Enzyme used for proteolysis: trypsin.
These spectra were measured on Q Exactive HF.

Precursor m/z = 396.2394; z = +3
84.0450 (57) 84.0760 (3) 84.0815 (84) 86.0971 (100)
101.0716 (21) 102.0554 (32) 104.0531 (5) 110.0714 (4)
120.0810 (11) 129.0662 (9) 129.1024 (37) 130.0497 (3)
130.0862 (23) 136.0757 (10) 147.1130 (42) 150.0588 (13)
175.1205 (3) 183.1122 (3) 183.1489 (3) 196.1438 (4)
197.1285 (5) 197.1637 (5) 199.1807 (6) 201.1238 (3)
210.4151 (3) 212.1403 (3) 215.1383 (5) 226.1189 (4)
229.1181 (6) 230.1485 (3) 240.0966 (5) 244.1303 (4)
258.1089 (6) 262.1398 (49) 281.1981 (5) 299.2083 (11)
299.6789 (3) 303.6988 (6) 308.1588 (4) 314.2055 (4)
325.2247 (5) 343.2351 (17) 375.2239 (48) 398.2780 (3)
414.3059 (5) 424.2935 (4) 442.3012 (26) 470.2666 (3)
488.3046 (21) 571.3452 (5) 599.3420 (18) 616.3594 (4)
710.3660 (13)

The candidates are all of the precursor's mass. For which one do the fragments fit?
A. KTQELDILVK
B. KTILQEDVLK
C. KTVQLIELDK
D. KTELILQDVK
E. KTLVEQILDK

The answer is KTLVEQILDK, option E.

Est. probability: 99%
Fragment ions: 86.0971 is L/I immonium | 84.0815 is K-NH3 immonium | 84.0450 is E-H2O immonium | 262.1398 is y2 | 375.2239 is y3 | 147.1130 is y1 | 129.1024 is y1-H2O | 102.0554 is E immonium | 442.3012 is b4 | 130.0862 is y1-NH3 | 101.0716 is Q immonium | 488.3046 is y4 | 599.3420 is y5-NH3 | 343.2351 is b3 | 258.1089 is EQ internal | 229.1181 is VE internal | 325.2247 is b3-H2O | 240.0966 is EQ-H2O internal | 215.1383 is TL internal | 414.3059 is a4 | 197.1285 is TL-H2O internal | 571.3452 is b5 | 244.1303 is y2-H2O | 424.2935 is b4-H2O | 314.2055 is TLV internal | 616.3594 is y5 | 212.1403 is b2-H2O | 230.1485 is b2 | 201.1238 is VE-CO internal | 299.6789 is y5-H2O^2